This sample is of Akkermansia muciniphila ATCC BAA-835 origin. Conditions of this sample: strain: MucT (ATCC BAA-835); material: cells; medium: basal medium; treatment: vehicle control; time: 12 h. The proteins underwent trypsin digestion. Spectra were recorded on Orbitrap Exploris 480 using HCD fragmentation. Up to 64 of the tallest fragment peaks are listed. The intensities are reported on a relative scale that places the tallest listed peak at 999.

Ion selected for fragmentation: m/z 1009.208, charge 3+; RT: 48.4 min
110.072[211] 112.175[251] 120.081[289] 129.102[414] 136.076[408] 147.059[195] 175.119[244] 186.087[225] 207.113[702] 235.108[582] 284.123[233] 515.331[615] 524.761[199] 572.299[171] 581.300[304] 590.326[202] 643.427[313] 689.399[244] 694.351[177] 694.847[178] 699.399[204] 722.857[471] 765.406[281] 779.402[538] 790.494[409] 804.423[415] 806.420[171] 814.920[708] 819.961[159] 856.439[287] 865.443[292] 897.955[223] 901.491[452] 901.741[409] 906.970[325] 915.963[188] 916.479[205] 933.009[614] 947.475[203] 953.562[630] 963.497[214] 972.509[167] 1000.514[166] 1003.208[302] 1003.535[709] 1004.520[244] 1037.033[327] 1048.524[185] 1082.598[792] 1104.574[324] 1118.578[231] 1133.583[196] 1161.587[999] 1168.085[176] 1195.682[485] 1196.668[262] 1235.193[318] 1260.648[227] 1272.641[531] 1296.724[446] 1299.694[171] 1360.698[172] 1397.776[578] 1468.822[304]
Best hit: NAGWQPRHTLPEGLATTLEYFKGILGR - 99%
Modified residues: none
Source protein: NAD-dependent epimerase/dehydratase (Amuc_0029, B2UL87)
Residues: 282-308
Protein's organism: Akkermansia muciniphila
Annotated peaks: y(1) at 175.119, y(5) at 515.331, y(6) at 643.427, y(7) at 790.494, y(8) at 953.562, y(9) at 1082.598, y(10) at 1195.682, y(11) at 1296.724, y(12) at 1397.776, y(12)++ at 699.399, y(13) at 1468.822, y(15)++ at 819.961, y(17)++ at 933.009, y(22)++ at 1235.193, b(2) at 186.087, b(8) at 947.475, b(9) at 1048.524, b(9)++ at 524.761, b(10) at 1161.587, b(10)++ at 581.300, b(12)++ at 694.351, b(13)++ at 722.857, b(14)++ at 779.402, b(15)++ at 814.920, b(16)++ at 865.443, b(17)++ at 915.963, b(18)++ at 972.509, b(19)++ at 1037.033, b(20)++ at 1118.578, b(10)-H2O++ at 572.299, b(15)-NH3++ at 806.420, b(16)-H2O++ at 856.439, b(17)-H2O++ at 906.970, b(18)-H2O++ at 963.497, parent-H2O+++ at 1003.208, parent-NH3+++ at 1003.535, internal PEG at 284.123, imm H at 110.072, imm F at 120.081, imm Y at 136.076, b(12)++ M+1 at 694.847